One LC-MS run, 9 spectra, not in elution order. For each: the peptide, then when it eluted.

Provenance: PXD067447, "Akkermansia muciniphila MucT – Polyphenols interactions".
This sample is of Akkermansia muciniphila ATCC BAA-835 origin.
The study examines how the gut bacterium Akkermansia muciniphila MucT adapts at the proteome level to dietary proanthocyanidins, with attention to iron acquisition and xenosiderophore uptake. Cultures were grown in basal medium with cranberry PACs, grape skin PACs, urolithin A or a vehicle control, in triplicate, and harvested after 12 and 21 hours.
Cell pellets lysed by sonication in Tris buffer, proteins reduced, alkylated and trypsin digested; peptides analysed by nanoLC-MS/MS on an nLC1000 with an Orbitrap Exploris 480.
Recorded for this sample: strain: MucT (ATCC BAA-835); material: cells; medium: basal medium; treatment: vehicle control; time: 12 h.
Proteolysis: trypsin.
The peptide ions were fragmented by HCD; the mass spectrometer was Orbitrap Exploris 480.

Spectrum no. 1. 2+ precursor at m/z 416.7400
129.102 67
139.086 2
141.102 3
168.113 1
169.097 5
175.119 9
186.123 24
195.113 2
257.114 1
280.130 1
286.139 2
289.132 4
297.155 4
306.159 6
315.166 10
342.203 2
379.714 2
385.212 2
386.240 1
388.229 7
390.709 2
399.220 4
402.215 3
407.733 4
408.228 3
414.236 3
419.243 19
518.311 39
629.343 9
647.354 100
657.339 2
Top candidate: GKEVLMR (confidence 99%)
Peak assignments:
y(1) +R 175.12
y(2) +M 306.16
y(3) +L 419.24
y(4) +V 518.31
y(5) +E 647.35
y(6)++ +K 388.23
b(2) +GK 186.12
b(3) +E 315.17
b(4) +V 414.24
y(2)-NH3 289.13
y(3)-NH3 402.22
y(5)-H2O 629.34
y(6)-NH3++ 379.71
b(2)-H2O 168.11
b(2)-NH3 169.10
b(3)-H2O 297.16
a(4) 386.24
prec-H2O++ 407.73
prec-NH3++ 408.23
int(EVL) 342.20
Eluted at 9.5 min

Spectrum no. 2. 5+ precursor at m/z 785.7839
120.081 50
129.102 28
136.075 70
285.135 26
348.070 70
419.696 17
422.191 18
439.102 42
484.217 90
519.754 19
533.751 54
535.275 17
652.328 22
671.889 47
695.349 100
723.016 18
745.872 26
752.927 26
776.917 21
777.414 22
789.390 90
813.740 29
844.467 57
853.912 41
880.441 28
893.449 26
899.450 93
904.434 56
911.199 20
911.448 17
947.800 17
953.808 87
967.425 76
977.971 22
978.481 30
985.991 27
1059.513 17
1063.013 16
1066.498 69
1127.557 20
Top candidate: FHHISTDEVYGSLGKEGLFTESTPYRPHSPYSASK (confidence 99%)
Peak assignments:
y(6) 652.33
y(12)++ 695.35
y(13)++ +T 745.87
y(14)++ +S 789.39
y(15)++ +E 853.91
y(16)++ +T 904.43
y(17)++ +F 977.97
y(19)++ +GL 1063.01
y(20)++ +E 1127.56
y(22)+++ +GK 813.74
y(24)+++ +SL 880.44
y(25)+++ +G 899.45
y(26)+++ +Y 953.81
b(2) +FH 285.14
b(3) +H 422.19
b(4) +I 535.28
b(7)++ +STD 419.70
b(8) +E 967.43
b(8)++ 484.22
b(9) +V 1066.50
b(9)++ 533.75
b(18)++ 985.99
b(19)++ +F 1059.51
y(1)-H2O 129.10
immonium F 120.08
immonium Y 136.08
y(17)++ isotope 978.48
Eluted at 27.7 min

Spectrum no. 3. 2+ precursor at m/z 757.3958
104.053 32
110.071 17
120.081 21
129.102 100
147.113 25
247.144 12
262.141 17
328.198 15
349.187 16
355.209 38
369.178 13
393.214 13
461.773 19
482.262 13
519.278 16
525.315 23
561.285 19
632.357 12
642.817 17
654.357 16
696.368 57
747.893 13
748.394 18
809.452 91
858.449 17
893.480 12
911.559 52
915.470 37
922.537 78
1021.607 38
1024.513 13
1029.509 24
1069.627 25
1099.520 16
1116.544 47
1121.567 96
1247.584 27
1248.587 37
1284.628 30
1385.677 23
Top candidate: KTYPMNFLSGIDK (confidence 90%)
Peak assignments:
y(1) +K 147.11
y(2) +D 262.14
y(5) +SGI 519.28
y(6) +L 632.36
y(8) +NF 893.48
y(9) +M 1024.51
y(10) +P 1121.57
y(10)++ 561.29
y(11) +Y 1284.63
y(11)++ 642.82
y(12) +T 1385.68
b(3) +KTY 393.21
y(1)-H2O 129.10
immonium M 104.05
immonium F 120.08
Probable second peptide in the scan: KAQPGDVILVMSNGGFEGIHAK (3+), giving b(3) 328.20, y(3) 355.21, y(5) 525.32, y(6) 654.36, b(7) 696.37, b(8) 809.45, y(8) 858.45, y(9) 915.47, b(9) 922.54, b(10) 1021.61, y(10) 1029.51, y(11) 1116.54, y(12) 1247.58
Eluted at 31.5 min

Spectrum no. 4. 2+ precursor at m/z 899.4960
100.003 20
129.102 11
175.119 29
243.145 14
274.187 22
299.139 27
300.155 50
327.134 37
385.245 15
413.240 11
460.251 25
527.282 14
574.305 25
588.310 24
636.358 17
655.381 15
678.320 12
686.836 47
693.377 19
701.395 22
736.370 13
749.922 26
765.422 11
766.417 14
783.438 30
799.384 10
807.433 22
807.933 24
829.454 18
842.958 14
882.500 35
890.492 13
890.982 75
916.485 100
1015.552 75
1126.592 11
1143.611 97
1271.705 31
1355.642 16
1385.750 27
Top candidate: IADLNKQVSQLQGEVR (confidence 99%)
Peak assignments:
y(1) +R 175.12
y(2) +V 274.19
y(4) +GE 460.25
y(5) +Q 588.31
y(6) +L 701.40
y(7) +Q 829.45
y(8) +S 916.49
y(9) +V 1015.55
y(10) +Q 1143.61
y(11) +K 1271.71
y(11)++ 636.36
y(12) +N 1385.75
y(12)++ 693.38
y(13)++ +L 749.92
y(14)++ +D 807.43
y(15)++ +A 842.96
b(3) +IAD 300.16
b(4) +L 413.24
b(5) +N 527.28
b(6) +K 655.38
b(7) +Q 783.44
b(8) +V 882.50
y(10)-NH3 1126.59
b(7)-H2O 765.42
b(7)-NH3 766.42
a(4) 385.25
prec-H2O++ 890.49
prec-NH3++ 890.98
int(NK) 243.15
y(14)++ isotope 807.93
Eluted at 25.9 min

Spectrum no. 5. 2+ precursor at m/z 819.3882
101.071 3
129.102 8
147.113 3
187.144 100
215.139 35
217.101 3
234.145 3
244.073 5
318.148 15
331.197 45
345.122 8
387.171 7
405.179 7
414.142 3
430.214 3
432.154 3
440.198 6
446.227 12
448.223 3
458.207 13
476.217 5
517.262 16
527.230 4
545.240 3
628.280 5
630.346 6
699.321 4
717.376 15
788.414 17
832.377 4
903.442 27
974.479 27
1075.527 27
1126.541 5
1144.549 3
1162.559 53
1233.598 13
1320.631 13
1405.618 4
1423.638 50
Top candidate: TICSASTADASIADPSK (confidence 99%)
Peak assignments:
y(1) +K 147.11
y(2) +S 234.15
y(3) +P 331.20
y(4) +D 446.23
y(5) +A 517.26
y(6) +I 630.35
y(7) +S 717.38
y(8) +A 788.41
y(9) +D 903.44
y(10) +A 974.48
y(11) +T 1075.53
y(12) +S 1162.56
y(13) +A 1233.60
y(14) +S 1320.63
y(15) +C 1423.64
b(2) +TI 215.14
b(3) +C 318.15
b(4) +S 405.18
b(5) +A 476.22
y(1)-H2O 129.10
y(12)-H2O 1144.55
y(15)-H2O 1405.62
b(4)-H2O 387.17
b(5)-H2O 458.21
b(6)-H2O 545.24
a(2) 187.14
a(5) 448.22
int(IC) 217.10
Eluted at 20.0 min

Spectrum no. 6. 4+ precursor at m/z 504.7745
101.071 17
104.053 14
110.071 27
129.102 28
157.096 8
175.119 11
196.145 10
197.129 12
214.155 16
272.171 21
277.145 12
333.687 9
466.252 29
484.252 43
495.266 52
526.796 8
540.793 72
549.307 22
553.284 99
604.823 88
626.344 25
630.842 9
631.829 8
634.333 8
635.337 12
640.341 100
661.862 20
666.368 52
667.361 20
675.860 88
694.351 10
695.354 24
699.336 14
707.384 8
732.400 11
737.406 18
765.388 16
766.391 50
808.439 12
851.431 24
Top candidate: RPEDREALLQAALSGHPR (confidence 99%)
Peak assignments:
y(1) +R 175.12
y(2) +P 272.17
y(4) +GH 466.25
y(5) +S 553.28
y(5)++ 277.15
y(6) +L 666.37
y(6)++ 333.69
y(7) +A 737.41
y(8) +A 808.44
b(8)++ 484.25
b(9)++ +L 540.79
b(10)++ +Q 604.82
b(11)++ +A 640.34
b(12)++ +A 675.86
b(13)++ +L 732.40
b(11)-NH3++ 631.83
immonium Q 101.07
immonium H 110.07
Eluted at 25.5 min

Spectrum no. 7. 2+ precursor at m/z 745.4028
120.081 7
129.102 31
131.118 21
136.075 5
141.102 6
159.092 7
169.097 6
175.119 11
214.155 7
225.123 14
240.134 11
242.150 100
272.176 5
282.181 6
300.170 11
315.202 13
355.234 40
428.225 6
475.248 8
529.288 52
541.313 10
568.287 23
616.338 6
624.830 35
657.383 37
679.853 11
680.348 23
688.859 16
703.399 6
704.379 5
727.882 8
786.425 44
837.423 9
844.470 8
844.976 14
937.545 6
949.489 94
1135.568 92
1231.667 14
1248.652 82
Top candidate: IQLWYEKPWAR (confidence 99%)
Peak assignments:
y(1) +R 175.12
y(4) +PWA 529.29
y(5) +K 657.38
y(6) +E 786.43
y(7) +Y 949.49
y(7)++ 475.25
y(8) +W 1135.57
y(8)++ 568.29
y(9) +L 1248.65
y(9)++ 624.83
y(10)++ +Q 688.86
b(2) +IQ 242.15
b(3) +L 355.23
b(4) +W 541.31
b(5) +Y 704.38
y(10)-H2O++ 679.85
y(10)-NH3++ 680.35
b(2)-NH3 225.12
a(2) 214.16
int(LW-CO) 272.18
int(LW) 300.17
immonium Y 136.08
immonium W 159.09
Eluted at 32.4 min

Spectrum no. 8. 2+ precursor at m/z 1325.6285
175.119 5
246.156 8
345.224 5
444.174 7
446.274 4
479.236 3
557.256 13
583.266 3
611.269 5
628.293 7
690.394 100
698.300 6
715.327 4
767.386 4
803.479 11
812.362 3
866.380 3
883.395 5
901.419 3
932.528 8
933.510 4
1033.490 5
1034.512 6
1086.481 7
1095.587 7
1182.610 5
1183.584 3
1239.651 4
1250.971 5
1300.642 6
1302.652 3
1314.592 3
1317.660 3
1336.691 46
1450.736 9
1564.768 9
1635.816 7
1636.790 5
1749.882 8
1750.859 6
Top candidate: DVDNLASWNANNPGSYEIPFTVAR (confidence 99%)
Peak assignments:
y(1) +R 175.12
y(2) +A 246.16
y(3) +V 345.22
y(4) +T 446.27
y(6) +PF 690.39
y(7) +I 803.48
y(8) +E 932.53
y(9) +Y 1095.59
y(10) +S 1182.61
y(11) +G 1239.65
y(12) +P 1336.69
y(13) +N 1450.74
y(14) +N 1564.77
y(15) +A 1635.82
y(16) +N 1749.88
b(4) 444.17
b(5) +L 557.26
b(6) +A 628.29
b(7) +S 715.33
b(8) +W 901.42
b(10) +NA 1086.48
b(12) +NN 1314.59
b(6)-NH3 611.27
b(7)-NH3 698.30
b(8)-H2O 883.40
Eluted at 43.1 min

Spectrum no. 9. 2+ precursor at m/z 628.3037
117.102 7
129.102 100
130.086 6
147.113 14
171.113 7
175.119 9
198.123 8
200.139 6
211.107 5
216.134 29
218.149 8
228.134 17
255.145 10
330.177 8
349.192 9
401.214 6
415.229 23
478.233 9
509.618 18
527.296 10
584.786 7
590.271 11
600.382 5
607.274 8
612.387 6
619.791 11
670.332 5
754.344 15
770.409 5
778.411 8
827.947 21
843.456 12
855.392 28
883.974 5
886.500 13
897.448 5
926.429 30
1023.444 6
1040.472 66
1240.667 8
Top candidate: SKNATFEEMAK (confidence 99%)
Peak assignments:
y(1) +K 147.11
y(2) +A 218.15
y(3) +M 349.19
y(4) +E 478.23
y(5) +E 607.27
y(6) +F 754.34
y(7) +T 855.39
y(8) +A 926.43
y(9) +N 1040.47
y(10)++ +K 584.79
b(2) +SK 216.13
b(3) +N 330.18
b(4) +A 401.21
y(1)-H2O 129.10
y(1)-NH3 130.09
y(2)-H2O 200.14
y(9)-NH3 1023.44
b(2)-H2O 198.12
prec-NH3++ 619.79
int(KNAT) 415.23
Eluted at 13.7 min